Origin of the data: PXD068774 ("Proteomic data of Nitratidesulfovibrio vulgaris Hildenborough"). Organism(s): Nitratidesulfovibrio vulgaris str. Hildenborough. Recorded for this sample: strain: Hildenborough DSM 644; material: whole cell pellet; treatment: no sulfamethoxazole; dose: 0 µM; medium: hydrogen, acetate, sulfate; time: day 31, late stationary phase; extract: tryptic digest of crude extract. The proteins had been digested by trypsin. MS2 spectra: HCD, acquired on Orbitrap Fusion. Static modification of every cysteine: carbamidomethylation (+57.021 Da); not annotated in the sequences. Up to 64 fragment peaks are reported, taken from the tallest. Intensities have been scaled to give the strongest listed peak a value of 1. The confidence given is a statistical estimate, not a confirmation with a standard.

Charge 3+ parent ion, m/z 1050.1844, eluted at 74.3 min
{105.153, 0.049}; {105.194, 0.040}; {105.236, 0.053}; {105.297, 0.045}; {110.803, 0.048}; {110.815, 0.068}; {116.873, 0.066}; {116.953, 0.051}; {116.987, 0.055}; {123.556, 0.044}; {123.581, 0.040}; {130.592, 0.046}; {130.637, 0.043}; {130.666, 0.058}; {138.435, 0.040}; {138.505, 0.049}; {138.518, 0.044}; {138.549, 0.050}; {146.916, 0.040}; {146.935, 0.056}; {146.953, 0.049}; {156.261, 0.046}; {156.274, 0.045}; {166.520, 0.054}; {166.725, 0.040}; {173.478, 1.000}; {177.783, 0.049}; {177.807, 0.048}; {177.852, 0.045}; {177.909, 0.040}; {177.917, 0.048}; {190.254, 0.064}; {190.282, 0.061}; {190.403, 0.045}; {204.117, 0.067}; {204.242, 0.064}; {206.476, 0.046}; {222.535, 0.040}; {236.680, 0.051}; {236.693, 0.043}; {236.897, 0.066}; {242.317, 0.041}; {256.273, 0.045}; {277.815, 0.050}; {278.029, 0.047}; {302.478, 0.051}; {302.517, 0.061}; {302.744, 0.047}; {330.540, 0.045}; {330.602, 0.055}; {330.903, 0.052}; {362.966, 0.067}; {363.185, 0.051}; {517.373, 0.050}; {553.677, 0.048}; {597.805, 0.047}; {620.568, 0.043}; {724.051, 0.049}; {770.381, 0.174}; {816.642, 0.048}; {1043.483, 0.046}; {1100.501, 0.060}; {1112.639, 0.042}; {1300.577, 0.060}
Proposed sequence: LAPLPVQGVAATGADVASTEAEGSDAPSPAENR (prob. 60%)
Neutral mass: 3147.531 Da
Labelled peaks: y7 = 770.381 | y10 = 1043.483 | y11 = 1100.501 | y13 = 1300.577